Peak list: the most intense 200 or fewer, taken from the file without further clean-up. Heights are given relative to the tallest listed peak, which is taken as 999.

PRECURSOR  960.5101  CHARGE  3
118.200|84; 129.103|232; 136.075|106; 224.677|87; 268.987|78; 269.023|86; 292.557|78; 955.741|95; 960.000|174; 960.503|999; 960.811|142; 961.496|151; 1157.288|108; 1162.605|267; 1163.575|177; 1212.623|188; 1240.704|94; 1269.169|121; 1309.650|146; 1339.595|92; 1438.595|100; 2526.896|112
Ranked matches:
  DKVLGLDLGADDYLTKPFAMDELLAR, weak
Interpreted peaks: 1162.605 is y10+ | 1269.169 is y23++ | 1212.623 is b12+ | 960.503 is p+++ | 136.075 is immonium Y

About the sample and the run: Organism(s): Acididesulfobacillus acetoxydans. Digestion enzyme: trypsin. The fragmentation method was HCD, and the measurements were made on Orbitrap Exploris 480.